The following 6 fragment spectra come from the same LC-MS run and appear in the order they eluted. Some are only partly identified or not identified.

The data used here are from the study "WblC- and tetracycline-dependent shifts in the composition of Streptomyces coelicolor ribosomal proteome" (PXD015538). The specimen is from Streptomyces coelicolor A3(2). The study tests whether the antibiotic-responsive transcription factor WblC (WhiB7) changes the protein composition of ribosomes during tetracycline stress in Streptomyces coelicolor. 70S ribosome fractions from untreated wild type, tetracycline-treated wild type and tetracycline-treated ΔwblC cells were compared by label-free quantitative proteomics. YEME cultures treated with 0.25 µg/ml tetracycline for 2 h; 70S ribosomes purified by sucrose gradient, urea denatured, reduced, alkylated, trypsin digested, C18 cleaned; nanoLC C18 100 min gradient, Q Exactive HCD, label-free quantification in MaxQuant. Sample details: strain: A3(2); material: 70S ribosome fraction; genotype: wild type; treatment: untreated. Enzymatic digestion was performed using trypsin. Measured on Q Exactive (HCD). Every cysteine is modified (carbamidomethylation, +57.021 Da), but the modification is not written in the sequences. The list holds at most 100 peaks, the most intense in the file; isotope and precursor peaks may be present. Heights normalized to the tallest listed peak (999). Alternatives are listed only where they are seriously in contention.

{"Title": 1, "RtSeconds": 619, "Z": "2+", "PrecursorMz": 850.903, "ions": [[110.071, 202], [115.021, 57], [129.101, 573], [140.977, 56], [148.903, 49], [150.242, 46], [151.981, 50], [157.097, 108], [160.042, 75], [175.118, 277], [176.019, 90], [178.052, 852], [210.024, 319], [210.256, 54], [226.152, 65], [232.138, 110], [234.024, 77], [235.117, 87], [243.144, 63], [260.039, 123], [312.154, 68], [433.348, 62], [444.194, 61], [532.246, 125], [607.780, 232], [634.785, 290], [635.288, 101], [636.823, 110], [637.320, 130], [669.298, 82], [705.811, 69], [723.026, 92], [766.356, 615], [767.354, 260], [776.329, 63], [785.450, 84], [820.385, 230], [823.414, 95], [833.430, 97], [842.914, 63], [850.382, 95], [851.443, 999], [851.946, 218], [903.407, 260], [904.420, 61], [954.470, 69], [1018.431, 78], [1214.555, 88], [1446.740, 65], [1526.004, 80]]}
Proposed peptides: no peptide assigned

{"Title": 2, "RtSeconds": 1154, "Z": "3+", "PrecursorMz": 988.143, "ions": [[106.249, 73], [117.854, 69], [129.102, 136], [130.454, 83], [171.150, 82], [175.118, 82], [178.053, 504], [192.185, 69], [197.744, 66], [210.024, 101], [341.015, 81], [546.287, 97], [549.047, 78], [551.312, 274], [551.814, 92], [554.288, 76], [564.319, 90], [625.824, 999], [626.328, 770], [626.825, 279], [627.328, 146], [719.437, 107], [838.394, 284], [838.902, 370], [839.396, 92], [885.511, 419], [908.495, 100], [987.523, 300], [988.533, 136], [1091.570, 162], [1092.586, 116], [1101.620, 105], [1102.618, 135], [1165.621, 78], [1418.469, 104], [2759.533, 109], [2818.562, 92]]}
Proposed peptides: not identified

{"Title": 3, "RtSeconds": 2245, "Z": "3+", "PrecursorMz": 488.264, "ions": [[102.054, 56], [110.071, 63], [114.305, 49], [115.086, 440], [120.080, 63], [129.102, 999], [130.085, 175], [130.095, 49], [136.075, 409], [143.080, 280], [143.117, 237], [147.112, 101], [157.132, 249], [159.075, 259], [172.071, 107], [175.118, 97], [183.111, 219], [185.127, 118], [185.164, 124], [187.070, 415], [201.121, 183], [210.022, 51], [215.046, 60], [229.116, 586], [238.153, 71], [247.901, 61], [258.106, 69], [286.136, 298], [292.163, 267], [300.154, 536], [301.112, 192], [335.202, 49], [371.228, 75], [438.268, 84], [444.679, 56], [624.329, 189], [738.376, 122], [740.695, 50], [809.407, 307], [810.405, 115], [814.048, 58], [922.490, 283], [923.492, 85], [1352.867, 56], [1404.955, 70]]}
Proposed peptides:
- AALDAVIANGEYKK: 99%
Mods: none
Cleavages seen: 7 of 13
Source protein: Periplasmic binding protein (atrA, Q9RGW8)
Fragment annotation: 102.054 = immonium E, 115.086 = a2, 129.102 = y1-H2O, 130.085 = y1-NH3, 136.075 = immonium Y, 143.080 = b2, 147.112 = y1, 238.153 = b3-H2O, 286.136 = internal DAV, 300.154 = internal ALD, 301.112 = internal NGE, 438.268 = y3, 624.329 = y5, 738.376 = y6, 809.407 = y7, 810.405 = y7 M+1, 922.490 = y8, 923.492 = y8 M+1

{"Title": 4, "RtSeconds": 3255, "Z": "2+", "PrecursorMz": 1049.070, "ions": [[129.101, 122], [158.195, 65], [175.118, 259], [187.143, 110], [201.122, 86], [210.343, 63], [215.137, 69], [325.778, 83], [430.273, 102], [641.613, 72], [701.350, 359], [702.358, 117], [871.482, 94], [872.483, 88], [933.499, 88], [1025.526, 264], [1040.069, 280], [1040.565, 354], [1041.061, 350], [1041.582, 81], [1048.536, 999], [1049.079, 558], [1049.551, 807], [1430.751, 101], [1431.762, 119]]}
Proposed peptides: not identified

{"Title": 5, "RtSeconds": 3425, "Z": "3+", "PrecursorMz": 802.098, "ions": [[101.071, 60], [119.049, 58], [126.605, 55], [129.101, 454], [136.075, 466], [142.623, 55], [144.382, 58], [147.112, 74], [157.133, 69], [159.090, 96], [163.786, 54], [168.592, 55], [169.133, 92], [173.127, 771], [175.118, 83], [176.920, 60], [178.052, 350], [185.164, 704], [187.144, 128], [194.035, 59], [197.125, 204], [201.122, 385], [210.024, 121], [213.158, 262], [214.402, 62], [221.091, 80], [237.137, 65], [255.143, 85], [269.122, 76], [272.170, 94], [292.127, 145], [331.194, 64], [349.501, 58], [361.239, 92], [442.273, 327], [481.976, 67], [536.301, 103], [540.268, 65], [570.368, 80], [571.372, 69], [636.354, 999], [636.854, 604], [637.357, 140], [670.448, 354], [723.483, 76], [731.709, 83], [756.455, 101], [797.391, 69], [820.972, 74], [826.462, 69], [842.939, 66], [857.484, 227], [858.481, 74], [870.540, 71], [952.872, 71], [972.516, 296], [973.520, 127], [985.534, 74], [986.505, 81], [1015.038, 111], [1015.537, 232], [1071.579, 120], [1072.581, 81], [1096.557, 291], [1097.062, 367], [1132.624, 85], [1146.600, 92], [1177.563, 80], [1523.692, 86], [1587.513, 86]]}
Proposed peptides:
- IVYGAMEGLREKTGNDPVITLK: 90%
Mods: none
Cleavages seen: 7 of 21
Source protein: Small ribosomal subunit protein uS7 (rspG, Q9L0K4)
Fragment annotation: 129.101 = y1-H2O, 136.075 = immonium Y, 147.112 = y1, 185.164 = a2, 213.158 = b2, 292.127 = internal YGA, 361.239 = y3, 670.448 = y6, 820.972 = y15(2+), 986.505 = y18(2+), 1015.038 = y19(2+), 1015.537 = y19(2+) M+1, 1096.557 = y20(2+), 1097.062 = y20(2+) M+1

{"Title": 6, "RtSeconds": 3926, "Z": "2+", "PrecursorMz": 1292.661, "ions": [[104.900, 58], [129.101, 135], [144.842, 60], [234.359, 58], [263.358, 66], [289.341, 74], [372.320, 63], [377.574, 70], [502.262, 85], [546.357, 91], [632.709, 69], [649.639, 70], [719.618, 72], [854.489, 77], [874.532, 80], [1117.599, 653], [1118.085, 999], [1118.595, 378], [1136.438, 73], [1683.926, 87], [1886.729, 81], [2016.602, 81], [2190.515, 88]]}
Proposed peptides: no reliable match